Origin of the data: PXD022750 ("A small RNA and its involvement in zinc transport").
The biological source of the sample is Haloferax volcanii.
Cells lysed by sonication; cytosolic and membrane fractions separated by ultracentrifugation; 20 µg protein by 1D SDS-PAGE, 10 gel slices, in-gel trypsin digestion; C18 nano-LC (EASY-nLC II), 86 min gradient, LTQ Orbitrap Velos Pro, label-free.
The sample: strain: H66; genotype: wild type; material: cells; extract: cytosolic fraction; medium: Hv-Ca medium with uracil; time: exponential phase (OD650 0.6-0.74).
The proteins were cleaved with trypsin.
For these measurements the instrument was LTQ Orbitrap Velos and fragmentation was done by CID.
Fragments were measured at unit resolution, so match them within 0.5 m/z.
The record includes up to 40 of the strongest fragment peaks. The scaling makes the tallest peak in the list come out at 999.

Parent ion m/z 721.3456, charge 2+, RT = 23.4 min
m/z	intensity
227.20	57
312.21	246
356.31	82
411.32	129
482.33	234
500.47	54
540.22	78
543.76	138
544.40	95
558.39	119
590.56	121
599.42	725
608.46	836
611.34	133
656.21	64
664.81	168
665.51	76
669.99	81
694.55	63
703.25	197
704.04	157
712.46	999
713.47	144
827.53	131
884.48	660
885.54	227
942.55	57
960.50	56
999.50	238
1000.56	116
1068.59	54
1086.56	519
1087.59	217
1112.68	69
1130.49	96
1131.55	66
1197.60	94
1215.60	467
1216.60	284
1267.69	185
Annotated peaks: y11++ = 608.46, y11-H2O++ = 599.42, y8 = 884.48, y10 = 1086.56, y11 = 1215.60, y11 iso1 = 1216.60, y2 = 312.21, y9 = 999.50, y4 = 482.33, y8 iso1 = 885.54, y10 iso1 = 1087.59, b12 = 1267.69, y12++ = 664.81, y10++ = 543.76, y5 = 611.34, y7 = 827.53, y3 = 411.32, b5 = 558.39, y9 iso1 = 1000.56, b11 = 1130.49, y11-H2O = 1197.60, b3 = 356.31, b5-H2O = 540.22, b11-H2O = 1112.68, b11 iso1 = 1131.55, y6-H2O = 694.55, b2 = 227.20, b9-H2O = 942.55, b9 = 960.50, y10-H2O = 1068.59, y9++ = 500.47
Matches: {"LIESDGDTEAVHR": "fairly confident"}
Calculated monoisotopic mass: 1440.6845 Da | Precursor error: -5.4 ppm | Matched intensity: 77% | Bond coverage: 11 of 12 | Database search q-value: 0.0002 | Precursor neutral mass: 1440.677 Da | Stretches of unproven order: D7-T8